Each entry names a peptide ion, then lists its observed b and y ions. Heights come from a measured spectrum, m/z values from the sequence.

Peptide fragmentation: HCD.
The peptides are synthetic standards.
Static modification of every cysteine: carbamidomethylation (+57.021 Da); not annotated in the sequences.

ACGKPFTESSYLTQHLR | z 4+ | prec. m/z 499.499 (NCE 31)
  (175.119 257) y1+
  (232.075 278) b2+
  (288.203 231) y2+
  (327.688 180) y5++
  (381.684 40) b7++
  (384.230 230) y6++
  (425.262 331) y3+
  (465.761 161) y7++
  (509.277 215) y8++
  (526.935 239) y13+++
  (552.793 278) y9++
  (553.320 427) y4+
  (569.634 40) y14+++
  (588.641 67) y15+++
  (617.315 112) y10++
  (641.984 153) y16+++
  (654.368 1000) y5+
  (661.313 68) b6+
  (667.839 251) y11++
  (741.373 167) y12++
  (767.452 385) y6+
  (789.899 462) y13++
  (930.516 185) y7+

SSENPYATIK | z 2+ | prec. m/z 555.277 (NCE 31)
  (147.113 385) y1+
  (175.071 297) b2+
  (304.114 98) b3+
  (346.703 226) y6++
  (361.245 111) y3+
  (432.282 89) y4+
  (692.398 1000) y6+
  (806.441 488) y7+
  (935.483 227) y8+

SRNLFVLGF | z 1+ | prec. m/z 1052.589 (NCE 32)
  (244.140 567) b2+
  (358.183 720) b3+
  (618.336 852) b5+
  (717.404 948) b6+
  (830.488 752) b7+
  (887.510 1000) b8+

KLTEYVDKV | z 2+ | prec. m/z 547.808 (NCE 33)
  (118.086 124) y1+
  (242.186 302) b2+
  (246.181 610) y2+
  (343.234 95) b3+
  (361.208 491) y3+
  (460.277 234) y4+
  (472.277 154) b4+
  (489.269 64) b8++
  (623.340 320) y5+
  (635.340 308) b5+
  (734.408 480) b6+
  (752.383 154) y6+
  (849.435 826) b7+
  (853.430 1000) y7+
  (966.514 527) y8+
  (977.530 143) b8+

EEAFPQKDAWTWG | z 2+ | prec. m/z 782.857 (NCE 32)
  (259.092 722) b2+
  (262.119 975) y2+
  (330.130 1000) b3+
  (363.166 216) y3+
  (477.198 131) b4+
  (544.762 106) y9++
  (549.246 18) y4+
  (574.251 16) b5+
  (652.301 27) b11++
  (702.309 59) b6+
  (830.404 15) b7+
  (863.405 121) y7+
  (945.431 102) b8+
  (991.463 24) y8+
  (1016.468 273) b9+
  (1088.516 752) y9+
  (1202.548 117) b10+
  (1235.584 72) y10+
  (1303.595 155) b11+
  (1306.621 27) y11+

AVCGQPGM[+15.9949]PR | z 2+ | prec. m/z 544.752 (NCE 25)
  (171.113 106) b2+
  (175.119 4) y1+
  (272.172 101) y2+
  (287.144 3) y5++
  (331.143 200) b3+
  (351.174 9) y6++
  (388.165 33) b4+
  (419.207 12) y3+
  (459.700 606) y8++
  (476.229 28) y4+
  (509.234 33) y9++
  (516.224 194) b5+
  (573.281 1000) y5+
  (613.276 5) b6+
  (670.298 5) b7+
  (701.340 72) y6+
  (758.361 298) y7+
  (817.333 45) b8+
  (918.392 238) y8+